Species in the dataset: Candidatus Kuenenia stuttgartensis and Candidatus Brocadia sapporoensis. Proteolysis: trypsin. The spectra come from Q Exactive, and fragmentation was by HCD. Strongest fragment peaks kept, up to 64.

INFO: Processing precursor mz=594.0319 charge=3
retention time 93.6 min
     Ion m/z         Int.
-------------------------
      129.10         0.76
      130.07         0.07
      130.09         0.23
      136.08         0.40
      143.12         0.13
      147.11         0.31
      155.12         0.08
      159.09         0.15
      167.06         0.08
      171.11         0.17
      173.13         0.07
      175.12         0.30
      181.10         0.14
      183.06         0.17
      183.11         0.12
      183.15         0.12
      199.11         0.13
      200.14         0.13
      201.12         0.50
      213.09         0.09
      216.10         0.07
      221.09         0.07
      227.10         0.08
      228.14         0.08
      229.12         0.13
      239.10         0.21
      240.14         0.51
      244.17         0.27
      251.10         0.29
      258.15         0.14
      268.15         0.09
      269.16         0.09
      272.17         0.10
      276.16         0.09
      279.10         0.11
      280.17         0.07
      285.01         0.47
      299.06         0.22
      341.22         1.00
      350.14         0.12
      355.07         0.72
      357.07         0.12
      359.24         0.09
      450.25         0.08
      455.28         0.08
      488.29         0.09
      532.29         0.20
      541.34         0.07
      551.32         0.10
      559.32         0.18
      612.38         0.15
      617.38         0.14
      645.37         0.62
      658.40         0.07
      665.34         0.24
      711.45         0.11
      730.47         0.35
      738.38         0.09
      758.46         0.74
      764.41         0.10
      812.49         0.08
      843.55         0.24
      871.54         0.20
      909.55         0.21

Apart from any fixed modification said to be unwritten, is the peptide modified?
None to report.

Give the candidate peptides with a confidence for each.
RVEFLILPTVASLPPK (0.99)

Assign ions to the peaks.
129.10  y1-H2O
130.09  y1-NH3
147.11  y1
171.11  y3^2
244.17  y2
258.15  VAS internal
341.22  y3
455.28  y9^2
532.29  b4
541.34  y5
612.38  y6
617.38  a5
645.37  b5
711.45  y7
730.47  a6
758.46  b6
812.49  y8
843.55  a7
871.54  b7
909.55  y9

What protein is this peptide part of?
Flagellar motor rotation protein MotB (MotB, Q1PZJ0, Kuenenia stuttgartiensis), residues 202 to 217.

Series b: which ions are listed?
b4, b5, b6 and b7.

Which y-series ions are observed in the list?
y1, y2, y3, y5, y6, y7, y8 and y9.